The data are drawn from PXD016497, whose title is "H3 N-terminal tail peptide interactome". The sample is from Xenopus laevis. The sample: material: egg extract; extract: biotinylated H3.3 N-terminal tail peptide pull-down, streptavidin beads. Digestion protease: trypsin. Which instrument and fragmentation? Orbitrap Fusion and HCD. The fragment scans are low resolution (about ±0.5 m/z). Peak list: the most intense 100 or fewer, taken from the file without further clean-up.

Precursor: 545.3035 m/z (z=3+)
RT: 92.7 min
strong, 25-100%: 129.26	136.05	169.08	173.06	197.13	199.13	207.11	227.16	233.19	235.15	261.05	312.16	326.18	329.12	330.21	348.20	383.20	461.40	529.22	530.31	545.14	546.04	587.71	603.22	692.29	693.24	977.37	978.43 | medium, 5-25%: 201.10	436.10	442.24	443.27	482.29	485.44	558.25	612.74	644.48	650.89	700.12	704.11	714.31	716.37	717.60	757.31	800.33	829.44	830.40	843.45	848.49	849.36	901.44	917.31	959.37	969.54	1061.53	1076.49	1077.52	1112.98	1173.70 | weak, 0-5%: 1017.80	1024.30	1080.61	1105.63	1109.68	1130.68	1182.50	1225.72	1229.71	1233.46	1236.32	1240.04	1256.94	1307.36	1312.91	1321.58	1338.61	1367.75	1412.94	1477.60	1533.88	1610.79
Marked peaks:
mz,ion
329.12,y3+ +PGR
442.24,y4+ +I
529.22,y5+ +S
692.29,y6+ +Y
848.49,y8+ +GV
977.37,y9+ +E
1076.49,y10+ +V
1173.70,y11+ +P
700.12,y13++ +LL
235.15,b2+ +SF
348.20,b3+ +L
461.40,b4+ +L
558.25,b5+ +P
843.45,b8+ +VEG
1105.63,b10+ +VY
207.11,a2+
587.71,y11++ or b11-H2O++
136.05,Imm-Y
530.31,y5+ isotope
693.24,y6+ isotope
978.43,y9+ isotope
1077.52,y10+ isotope
Best candidate: SFLLPVEGVYSIPGR
Est. probability: 0.99
Modified residues: none
Cleavages seen: 11 of 14
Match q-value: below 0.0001
Order taken from the database: S1-F2, P13-R15